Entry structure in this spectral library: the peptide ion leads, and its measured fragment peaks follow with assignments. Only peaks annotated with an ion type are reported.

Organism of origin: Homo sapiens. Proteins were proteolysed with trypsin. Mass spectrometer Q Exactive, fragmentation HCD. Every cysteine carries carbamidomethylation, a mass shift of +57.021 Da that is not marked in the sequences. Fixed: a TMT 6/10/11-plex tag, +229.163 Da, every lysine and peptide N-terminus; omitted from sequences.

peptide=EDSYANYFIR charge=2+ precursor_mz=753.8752
120.081 : 306 = imm F
136.076 : 658 = imm Y
158.092 : 51 = y1-17
175.119 : 528 = y1
230.170 : 999 = intact tag
271.176 : 93 = y2-17
331.218 : 101 = a1
359.212 : 98 = b1
474.240 : 302 = b2
561.272 : 107 = b3
696.343 : 106 = a4
724.335 : 271 = b4
744.863 : 47 = prec-18^2+
783.419 : 49 = y6
795.371 : 241 = b5
909.416 : 552 = b6
1033.507 : 393 = y8
1044.489 : 99 = a7
1072.475 : 175 = b7
1148.543 : 98 = y9
Estimated probability: 99%